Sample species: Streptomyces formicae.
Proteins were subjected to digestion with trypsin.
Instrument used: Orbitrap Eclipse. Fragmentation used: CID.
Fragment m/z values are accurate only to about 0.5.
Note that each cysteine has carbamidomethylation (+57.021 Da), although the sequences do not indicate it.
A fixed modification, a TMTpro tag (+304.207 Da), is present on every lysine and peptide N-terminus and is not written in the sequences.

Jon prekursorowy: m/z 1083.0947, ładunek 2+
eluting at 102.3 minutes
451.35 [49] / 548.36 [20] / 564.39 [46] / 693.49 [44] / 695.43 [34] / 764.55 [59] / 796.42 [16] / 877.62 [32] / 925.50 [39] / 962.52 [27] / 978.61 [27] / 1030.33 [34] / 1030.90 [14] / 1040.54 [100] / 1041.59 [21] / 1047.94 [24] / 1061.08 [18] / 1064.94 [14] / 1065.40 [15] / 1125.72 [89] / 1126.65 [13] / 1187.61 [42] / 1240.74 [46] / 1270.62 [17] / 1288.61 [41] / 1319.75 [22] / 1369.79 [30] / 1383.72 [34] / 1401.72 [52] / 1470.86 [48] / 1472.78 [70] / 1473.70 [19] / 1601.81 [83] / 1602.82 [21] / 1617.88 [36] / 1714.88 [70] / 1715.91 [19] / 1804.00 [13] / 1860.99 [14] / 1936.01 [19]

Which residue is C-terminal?
Lysine [K].

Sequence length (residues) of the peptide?
The peptide is 13 residues long.

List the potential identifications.
GWFTEDFTLAELK 99%

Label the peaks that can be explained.
mz,ion
1040.54,b6
1125.72,y7
1601.81,b11
1472.78,b10
1714.88,b12
764.55,y4
1401.72,b9
451.35,y1
1470.86,y10
564.39,y2
1240.74,y8
693.49,y3
1187.61,b7
1288.61,b8
925.50,b5
1617.88,y11
1383.72,b9-18
695.43,b3
877.62,y5
1369.79,y9
978.61,y6
1041.59,b6 13C
1602.82,b11 13C
548.36,b2
1715.91,b12 13C
1473.70,b10 13C
1270.62,b8-18
796.42,b4
1126.65,y7 13C
1804.00,y12

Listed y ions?
y1, y2, y3, y4, y5, y6, y7, y8, y9, y10, y11 and y12.

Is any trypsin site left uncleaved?
Zero.

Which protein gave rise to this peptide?
glycerophosphodiester phosphodiesterase (KY5_1352c, A0A291Q3N0), residues 140 to 152; the same sequence is also encoded elsewhere (other genes: 1).

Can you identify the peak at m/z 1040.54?
m/z 1040.54 is identified as b6, representing the first 6 residues (GWFTED), charge 1+.